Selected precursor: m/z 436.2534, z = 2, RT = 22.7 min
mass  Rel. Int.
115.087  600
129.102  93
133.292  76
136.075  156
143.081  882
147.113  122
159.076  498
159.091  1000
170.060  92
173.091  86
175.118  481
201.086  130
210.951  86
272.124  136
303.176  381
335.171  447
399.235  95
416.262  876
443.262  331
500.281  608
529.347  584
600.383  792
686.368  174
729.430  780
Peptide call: AAEAILQR 99%
Chemical formula: C37H66N12O12; Monoisotopic mass: 870.4923 Da; Error: -0.1 ppm; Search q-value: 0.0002; Residues the ladder does not order: none
Explained peaks: 115.087 a2, 143.081 b2, 173.091 internal-AE-CO, 175.118 y1, 201.086 internal-AE, 272.124 b3, 303.176 y2, 399.235 y3-NH3, 416.262 y3, 529.347 y4, 600.383 y5, 729.430 y6

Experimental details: This one is from Canis lupus familiaris. The study asks whether polarized epithelial cells release distinct types of small extracellular vesicles from their apical and basolateral sides. Small extracellular vesicles were isolated from the conditioned media of polarized MDCK cells grown on culture inserts and analysed by shotgun proteomics. Sample conditions: strain: MDCK; material: small extracellular vesicles (100,000 g pellet) from conditioned medium; medium: culture medium without fetal bovine serum. Proteins were digested with trypsin. Instrument for these spectra: Q Exactive.